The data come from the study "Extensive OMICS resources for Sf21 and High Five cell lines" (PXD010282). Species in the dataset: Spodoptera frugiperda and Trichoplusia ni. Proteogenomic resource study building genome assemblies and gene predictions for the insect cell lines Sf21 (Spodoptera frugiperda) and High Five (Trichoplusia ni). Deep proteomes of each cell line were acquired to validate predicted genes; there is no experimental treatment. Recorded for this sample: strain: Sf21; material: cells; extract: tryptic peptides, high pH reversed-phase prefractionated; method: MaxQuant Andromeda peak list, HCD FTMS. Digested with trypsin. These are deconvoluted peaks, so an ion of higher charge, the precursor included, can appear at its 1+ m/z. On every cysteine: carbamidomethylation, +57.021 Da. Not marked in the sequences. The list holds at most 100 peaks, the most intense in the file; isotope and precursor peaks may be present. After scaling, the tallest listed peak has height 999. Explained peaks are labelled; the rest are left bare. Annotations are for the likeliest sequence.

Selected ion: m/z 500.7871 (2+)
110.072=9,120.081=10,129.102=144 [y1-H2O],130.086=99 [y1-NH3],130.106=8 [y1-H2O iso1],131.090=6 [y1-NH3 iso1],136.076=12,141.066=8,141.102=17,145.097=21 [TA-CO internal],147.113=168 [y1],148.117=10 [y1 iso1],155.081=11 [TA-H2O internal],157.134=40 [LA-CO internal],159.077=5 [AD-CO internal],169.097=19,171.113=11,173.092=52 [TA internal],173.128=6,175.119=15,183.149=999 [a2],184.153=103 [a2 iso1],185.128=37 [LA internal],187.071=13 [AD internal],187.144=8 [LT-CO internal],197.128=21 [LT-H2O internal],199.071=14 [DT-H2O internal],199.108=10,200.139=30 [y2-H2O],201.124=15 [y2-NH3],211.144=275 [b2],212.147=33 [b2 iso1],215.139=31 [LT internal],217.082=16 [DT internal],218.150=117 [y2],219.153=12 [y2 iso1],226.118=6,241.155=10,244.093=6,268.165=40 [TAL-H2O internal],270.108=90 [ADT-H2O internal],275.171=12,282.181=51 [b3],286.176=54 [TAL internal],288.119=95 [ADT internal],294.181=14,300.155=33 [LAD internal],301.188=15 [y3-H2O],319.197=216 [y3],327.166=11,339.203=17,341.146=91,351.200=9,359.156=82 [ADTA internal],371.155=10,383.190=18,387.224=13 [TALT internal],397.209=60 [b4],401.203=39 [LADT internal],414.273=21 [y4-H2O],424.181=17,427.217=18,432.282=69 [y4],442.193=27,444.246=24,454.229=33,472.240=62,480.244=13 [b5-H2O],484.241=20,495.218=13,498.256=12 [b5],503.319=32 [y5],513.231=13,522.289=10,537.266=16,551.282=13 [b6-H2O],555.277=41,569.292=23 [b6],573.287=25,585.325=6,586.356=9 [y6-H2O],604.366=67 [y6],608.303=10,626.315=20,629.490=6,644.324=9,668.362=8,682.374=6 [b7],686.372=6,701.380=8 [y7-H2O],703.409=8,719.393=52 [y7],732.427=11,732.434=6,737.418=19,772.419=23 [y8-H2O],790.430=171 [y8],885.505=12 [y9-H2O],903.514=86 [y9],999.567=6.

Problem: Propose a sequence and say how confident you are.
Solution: PLADTALTAK (confidence 0.99)

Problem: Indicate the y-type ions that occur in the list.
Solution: y1, y2, y3, y4, y5, y6, y7, y8 and y9.

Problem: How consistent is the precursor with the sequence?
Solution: With a calculated m/z of 500.7873, the error comes to -0.4 ppm.

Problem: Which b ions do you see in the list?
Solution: b2, b3, b4, b5, b6 and b7.

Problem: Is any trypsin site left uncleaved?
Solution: Zero missed sites.